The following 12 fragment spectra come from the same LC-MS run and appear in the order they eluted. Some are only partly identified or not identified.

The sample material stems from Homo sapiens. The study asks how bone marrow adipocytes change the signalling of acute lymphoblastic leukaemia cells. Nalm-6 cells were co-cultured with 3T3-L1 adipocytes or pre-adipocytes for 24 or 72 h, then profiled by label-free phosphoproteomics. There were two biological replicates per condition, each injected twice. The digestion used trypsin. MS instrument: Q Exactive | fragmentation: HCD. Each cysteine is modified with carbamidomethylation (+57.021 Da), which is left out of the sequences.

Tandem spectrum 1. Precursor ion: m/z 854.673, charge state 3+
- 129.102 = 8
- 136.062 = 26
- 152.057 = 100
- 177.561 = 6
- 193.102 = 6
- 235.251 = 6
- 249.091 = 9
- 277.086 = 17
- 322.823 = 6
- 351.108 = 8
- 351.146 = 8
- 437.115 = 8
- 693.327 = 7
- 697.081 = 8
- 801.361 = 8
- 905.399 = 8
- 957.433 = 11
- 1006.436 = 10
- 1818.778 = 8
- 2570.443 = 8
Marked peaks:
693.327	y6
905.399	y8 +PD
1006.436	y18++
277.086	b2 +M[Oxidation]E
437.115	b3 +C
129.102	y1-H2O
801.361	y15-H3PO4++
957.433	y18-H3PO4++
249.091	a2
Best candidate: M[Oxidation]ECNPSQVNGSRNS[Phospho]PDECSVAK
Confidence: likely
Next best: M[Oxidation]ECNPSQVNGS[Phospho]RNSPDECSVAK (long shot); M[Oxidation]ECNPS[Phospho]QVNGSRNSPDECSVAK (long shot)
Too few site-determining ions to place the modification firmly.
Protein match: Transcriptional regulator ERG (ERG, P11308)
Protein positions: 68-89
Precursor neutral mass: 2560.997 Da

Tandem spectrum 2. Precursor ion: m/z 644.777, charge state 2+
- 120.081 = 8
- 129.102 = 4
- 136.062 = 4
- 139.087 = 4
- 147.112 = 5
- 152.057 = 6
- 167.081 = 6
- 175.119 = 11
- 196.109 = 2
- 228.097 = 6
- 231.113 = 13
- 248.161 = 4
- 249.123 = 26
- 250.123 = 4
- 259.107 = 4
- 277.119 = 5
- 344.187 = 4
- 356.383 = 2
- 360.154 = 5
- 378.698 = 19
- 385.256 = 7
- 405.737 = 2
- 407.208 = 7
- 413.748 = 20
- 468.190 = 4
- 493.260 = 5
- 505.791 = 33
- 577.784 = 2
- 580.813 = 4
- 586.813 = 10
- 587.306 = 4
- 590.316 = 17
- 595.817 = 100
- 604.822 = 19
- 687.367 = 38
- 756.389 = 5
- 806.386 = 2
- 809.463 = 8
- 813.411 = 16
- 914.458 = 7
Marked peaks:
147.112	y1 +K
248.161	y2 +T
493.260	y5 +SSA
590.316	y6 +P
687.367	y7 +P
344.187	y7++
277.119	b2 +EF
129.102	y1-H2O
756.389	y8-H3PO4
378.698	y8-H3PO4++
813.411	y9-H3PO4
407.208	y9-H3PO4++
914.458	y10-H3PO4
259.107	b2-H2O
360.154	b3-H2O
249.123	a2
120.081	immonium F
Best candidate: EFTGS[Phospho]PPSSATK
Confidence: near certain
Next best: none found
Cleavages seen: 6 of 11
Protein match: TBC1 domain family member 5 (TBC1D5, Q92609)
Protein positions: 550-561
Precursor neutral mass: 1287.539 Da
Residues the ladder does not order: E1-F2, T3-S5, S8-A10

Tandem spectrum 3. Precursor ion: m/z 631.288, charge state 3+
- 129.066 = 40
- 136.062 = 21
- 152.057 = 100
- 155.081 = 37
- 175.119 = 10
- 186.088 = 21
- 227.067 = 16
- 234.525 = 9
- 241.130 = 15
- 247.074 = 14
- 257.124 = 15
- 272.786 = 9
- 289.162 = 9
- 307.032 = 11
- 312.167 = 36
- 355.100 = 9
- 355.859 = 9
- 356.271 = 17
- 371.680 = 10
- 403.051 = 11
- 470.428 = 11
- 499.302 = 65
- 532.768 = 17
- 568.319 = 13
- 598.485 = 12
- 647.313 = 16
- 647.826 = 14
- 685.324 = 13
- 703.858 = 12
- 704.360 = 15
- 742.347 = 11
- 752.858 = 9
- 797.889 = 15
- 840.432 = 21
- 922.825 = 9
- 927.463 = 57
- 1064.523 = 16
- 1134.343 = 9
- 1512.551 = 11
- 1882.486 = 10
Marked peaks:
175.119	y1 +R
289.162	y2 +N
499.302	y4 +PI
752.858	y13++
129.066	b2 +AG
257.124	b4 +AG
568.319	y5-H3PO4
840.432	y8-H3PO4
927.463	y9-H3PO4
1064.523	y10-H3PO4
532.768	y10-H3PO4++
647.313	y12-H3PO4++
703.858	y13-H3PO4++
797.889	y15-H3PO4++
186.088	NA internal
704.360	y13-H3PO4++ iso1
Best candidate: AGAGMITQHSSNAS[Phospho]PINR
Confidence: near certain
Next best: none found
Cleavages seen: 6 of 17
Protein match: SAFB-like transcription modulator (SLTM, Q9NWH9)
Protein positions: 989-1006
Precursor neutral mass: 1890.842 Da
Residues the ladder does not order: A1-G2, A3-G4, I6-S14, P15-I16

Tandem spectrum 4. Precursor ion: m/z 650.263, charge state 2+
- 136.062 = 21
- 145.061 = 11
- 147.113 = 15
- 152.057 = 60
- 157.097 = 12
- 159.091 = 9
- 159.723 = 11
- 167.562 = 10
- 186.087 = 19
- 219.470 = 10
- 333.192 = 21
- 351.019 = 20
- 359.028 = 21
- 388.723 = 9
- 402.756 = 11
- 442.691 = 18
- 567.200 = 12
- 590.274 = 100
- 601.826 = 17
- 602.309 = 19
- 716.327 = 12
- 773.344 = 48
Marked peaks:
147.113	y1 +K
333.192	y2 +W
590.274	y4 +PC
157.097	b2 +VG
716.327	y6-H3PO4
773.344	y7-H3PO4
145.061	GS internal
186.087	GQ internal
159.091	immonium W
Best candidate: VGSGQGGS[Phospho]PCWK
Confidence: near certain
Next best: none found
Cleavages seen: 4 of 11
Protein match: Histone-lysine N-methyltransferase 2B (KMT2B, Q9UMN6)
Protein positions: 344-355
Precursor neutral mass: 1298.511 Da
Residues the ladder does not order: V1-G2, S3-S8, P9-C10

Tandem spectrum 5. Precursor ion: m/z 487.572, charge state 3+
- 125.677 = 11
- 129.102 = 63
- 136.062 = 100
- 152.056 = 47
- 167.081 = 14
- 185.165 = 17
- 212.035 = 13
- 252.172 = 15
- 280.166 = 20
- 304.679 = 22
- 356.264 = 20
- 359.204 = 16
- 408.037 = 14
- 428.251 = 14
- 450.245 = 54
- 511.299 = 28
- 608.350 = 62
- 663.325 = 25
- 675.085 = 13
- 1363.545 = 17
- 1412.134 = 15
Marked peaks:
511.299	y5
608.350	y6 +P
304.679	y6++
450.245	y9++ +PGH
167.081	b2-H3PO4
Best candidate: S[Phospho]PSPLPGHPPAPAR
Confidence: likely
Next best: SPS[Phospho]PLPGHPPAPAR (long shot)
Too few site-determining ions to place the modification firmly.
Protein match: Microtubule-associated serine/threonine-protein kinase 3 (MAST3, O60307)
Protein positions: 1201-1214
Precursor neutral mass: 1459.694 Da

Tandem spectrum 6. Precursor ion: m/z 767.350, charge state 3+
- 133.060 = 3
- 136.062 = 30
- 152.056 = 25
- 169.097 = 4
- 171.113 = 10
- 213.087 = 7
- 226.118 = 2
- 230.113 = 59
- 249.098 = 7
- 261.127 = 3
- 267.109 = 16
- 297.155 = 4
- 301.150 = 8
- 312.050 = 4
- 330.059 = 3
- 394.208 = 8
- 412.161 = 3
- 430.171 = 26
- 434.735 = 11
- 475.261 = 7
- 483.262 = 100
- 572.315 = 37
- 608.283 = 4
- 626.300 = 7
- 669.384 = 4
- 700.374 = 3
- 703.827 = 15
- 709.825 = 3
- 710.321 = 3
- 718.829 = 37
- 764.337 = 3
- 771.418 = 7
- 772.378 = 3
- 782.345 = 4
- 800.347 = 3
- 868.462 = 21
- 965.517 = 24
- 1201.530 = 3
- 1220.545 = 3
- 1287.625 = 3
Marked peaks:
475.261	y5
572.315	y6 +P
700.374	y7 +Q
771.418	y8 +A
868.462	y9 +P
434.735	y9++
965.517	y10 +P
483.262	y10++
267.109	b2 +EH
430.171	b3 +Y
626.300	b5 +PV
249.098	b2-H2O
412.161	b3-H2O
608.283	b5-H2O
782.345	b7-H2O
169.097	PA internal
226.118	QP internal
297.155	PAQ internal
301.150	GGVS internal
394.208	PPAQ internal
Best candidate: EHYPVSSPSS[Phospho]PSPPAQPGGVSR
Confidence: toss-up
Next best: EHYPVSSPS[Phospho]SPSPPAQPGGVSR (long shot); EHYPVSSPSSPS[Phospho]PPAQPGGVSR (long shot); EHYPVSS[Phospho]PSSPSPPAQPGGVSR (long shot)
Too few site-determining ions to place the modification firmly.
Protein match: Ankyrin repeat domain-containing protein 17 (ANKRD17, O75179)
Protein positions: 2036-2057
Precursor neutral mass: 2299.028 Da

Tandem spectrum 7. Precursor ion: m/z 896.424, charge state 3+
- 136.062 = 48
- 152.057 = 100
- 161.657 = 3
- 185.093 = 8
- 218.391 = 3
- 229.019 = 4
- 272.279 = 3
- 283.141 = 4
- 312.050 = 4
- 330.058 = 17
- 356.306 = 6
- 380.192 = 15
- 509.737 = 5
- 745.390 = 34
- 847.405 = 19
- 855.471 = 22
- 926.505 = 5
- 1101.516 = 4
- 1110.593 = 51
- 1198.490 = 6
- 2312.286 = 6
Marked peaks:
855.471	y8
926.505	y9 +A
1110.593	y11 +PS
745.390	y15++
185.093	b2 +SP
1198.490	b11
283.141	GQP internal
380.192	GQPP internal
Best candidate: SPS[Phospho]PPTQHTGQPPGQPSAPSQLSAPR
Confidence: toss-up
Next best: SPSPPTQHT[Phospho]GQPPGQPSAPSQLSAPR (long shot); SPSPPT[Phospho]QHTGQPPGQPSAPSQLSAPR (long shot)
Too few site-determining ions to place the modification firmly.
Precursor neutral mass: 2686.250 Da

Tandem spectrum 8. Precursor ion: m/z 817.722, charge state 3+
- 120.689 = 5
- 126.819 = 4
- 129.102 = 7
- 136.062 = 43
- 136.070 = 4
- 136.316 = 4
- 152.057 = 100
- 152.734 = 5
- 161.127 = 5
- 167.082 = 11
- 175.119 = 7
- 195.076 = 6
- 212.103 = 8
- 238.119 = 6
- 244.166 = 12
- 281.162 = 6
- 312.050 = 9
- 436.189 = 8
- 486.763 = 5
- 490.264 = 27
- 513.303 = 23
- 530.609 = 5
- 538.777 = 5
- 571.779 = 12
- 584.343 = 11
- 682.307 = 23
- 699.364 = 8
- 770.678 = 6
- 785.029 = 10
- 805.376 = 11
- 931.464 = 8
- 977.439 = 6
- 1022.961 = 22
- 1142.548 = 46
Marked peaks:
244.166	y2 +PK
513.303	y5 +PTA
584.343	y6 +A
699.364	y7 +D
931.464	y9 +MT
1142.548	y11 +PN
571.779	y11++
129.102	y1-H2O
Best candidate: VSKS[Phospho]PSPASTSTVPNMTDAPTAPK
Confidence: long shot
Next best: VSKSPS[Phospho]PASTSTVPNMTDAPTAPK (long shot); VS[Phospho]KSPSPASTSTVPNMTDAPTAPK (long shot); VSKSPSPASTS[Phospho]TVPNMTDAPTAPK (long shot)
Too few site-determining ions to place the modification firmly.
Precursor neutral mass: 2450.144 Da

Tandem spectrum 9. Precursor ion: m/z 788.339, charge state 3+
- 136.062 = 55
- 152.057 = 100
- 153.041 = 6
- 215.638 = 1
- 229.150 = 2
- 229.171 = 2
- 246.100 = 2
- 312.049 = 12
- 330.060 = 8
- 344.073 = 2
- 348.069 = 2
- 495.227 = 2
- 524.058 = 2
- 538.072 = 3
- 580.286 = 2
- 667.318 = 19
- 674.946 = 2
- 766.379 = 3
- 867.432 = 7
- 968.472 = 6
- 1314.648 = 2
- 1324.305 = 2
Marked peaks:
580.286	y4
667.318	y5 +S
766.379	y6 +V
867.432	y7 +T
968.472	y8 +T
Best candidate: QIDSS[Phospho]PVGGETDETTVSQNYR
Confidence: likely
Next best: QIDS[Phospho]SPVGGETDETTVSQNYR (long shot); QIDSSPVGGET[Phospho]DETTVSQNYR (long shot)
Too few site-determining ions to place the modification firmly.
Protein match: Protein transport protein Sec16A (SEC16A, O15027)
Protein positions: 565-585
Precursor neutral mass: 2361.995 Da

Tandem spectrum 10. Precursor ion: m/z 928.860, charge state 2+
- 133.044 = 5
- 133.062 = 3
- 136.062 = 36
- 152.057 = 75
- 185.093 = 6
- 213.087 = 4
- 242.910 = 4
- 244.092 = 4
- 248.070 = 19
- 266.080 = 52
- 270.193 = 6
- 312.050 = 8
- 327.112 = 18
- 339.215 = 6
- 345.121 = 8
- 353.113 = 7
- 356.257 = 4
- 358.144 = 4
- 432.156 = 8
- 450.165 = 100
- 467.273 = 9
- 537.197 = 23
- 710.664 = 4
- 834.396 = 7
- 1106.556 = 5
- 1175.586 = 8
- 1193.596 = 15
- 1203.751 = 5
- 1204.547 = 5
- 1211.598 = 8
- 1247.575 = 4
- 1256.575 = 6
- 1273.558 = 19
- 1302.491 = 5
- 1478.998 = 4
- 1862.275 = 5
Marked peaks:
266.080	y2 +CS
353.113	y3 +S
450.165	y4 +P
537.197	y5 +S
270.193	b2 +RL
248.070	y2-H2O
432.156	y4-H2O
339.215	b3-H3PO4
467.273	b4-H3PO4
185.093	SP internal
327.112	PSC-H2O internal
345.121	PSC internal
133.044	immonium C(cam)
Best candidate: RLS[Phospho]QS[Phospho]SLESATSPSCS
Confidence: long shot
Next best: RLS[Phospho]QSS[Phospho]LESATSPSCS (long shot); RLS[Phospho]QSSLES[Phospho]ATSPSCS (long shot)
Too few site-determining ions to place the modification firmly.
Protein match: Regulating synaptic membrane exocytosis protein 3 (RIMS3, Q9UJD0)
Protein positions: 293-308
Precursor neutral mass: 1855.705 Da

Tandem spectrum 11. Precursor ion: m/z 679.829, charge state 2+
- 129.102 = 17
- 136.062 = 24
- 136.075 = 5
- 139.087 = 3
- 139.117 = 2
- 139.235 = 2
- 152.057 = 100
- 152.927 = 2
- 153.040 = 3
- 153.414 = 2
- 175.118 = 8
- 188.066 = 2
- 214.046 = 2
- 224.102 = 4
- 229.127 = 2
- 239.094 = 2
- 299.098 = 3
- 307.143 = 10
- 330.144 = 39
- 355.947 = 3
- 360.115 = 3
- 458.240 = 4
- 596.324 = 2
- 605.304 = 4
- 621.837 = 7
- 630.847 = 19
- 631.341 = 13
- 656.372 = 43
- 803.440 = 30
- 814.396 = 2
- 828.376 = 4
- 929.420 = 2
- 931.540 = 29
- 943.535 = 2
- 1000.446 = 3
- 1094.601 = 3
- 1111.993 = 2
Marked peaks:
175.118	y1 +R
656.372	y6
803.440	y7 +F
931.540	y8 +K
1094.601	y9 +Y
596.324	y10++ +P
330.144	b3-H3PO4
458.240	b4-H3PO4
605.304	b5-H3PO4
630.847	prec-H3PO4++
136.075	immonium Y
Best candidate: S[Phospho]PYKFPSSPLR
Confidence: near certain
Next best: none found
Cleavages seen: 6 of 10
Protein match: Retinoblastoma-associated protein (RB1, P06400)
Protein positions: 788-798
Precursor neutral mass: 1357.643 Da
Residues the ladder does not order: P6-L10

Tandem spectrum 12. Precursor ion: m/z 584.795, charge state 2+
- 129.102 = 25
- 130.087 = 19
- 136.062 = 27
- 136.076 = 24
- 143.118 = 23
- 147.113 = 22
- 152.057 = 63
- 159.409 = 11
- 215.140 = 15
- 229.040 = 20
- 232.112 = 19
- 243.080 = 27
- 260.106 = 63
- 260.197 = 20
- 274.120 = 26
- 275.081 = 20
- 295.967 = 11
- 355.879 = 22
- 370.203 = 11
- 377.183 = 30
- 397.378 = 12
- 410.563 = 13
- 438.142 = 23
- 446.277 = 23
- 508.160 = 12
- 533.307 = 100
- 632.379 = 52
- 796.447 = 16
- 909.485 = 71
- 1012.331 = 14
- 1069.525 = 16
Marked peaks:
147.113	y1 +K
260.197	y2 +I
446.277	y3 +W
533.307	y4 +S
632.379	y5 +V
909.485	y7 +NY
1069.525	y8 +C
260.106	b2 +VC
129.102	y1-H2O
130.087	y1-NH3
232.112	a2
274.120	SW internal
275.081	CN internal
377.183	NYV internal
438.142	CNY internal
136.076	immonium Y
Best candidate: VCNYVSWIK
Confidence: near certain
Next best: none found
Cleavages seen: 7 of 8
Protein match: Serine protease 1 (PRSS1, P00760)
Protein positions: 232-240
Precursor neutral mass: 1167.575 Da
Residues the ladder does not order: N3-Y4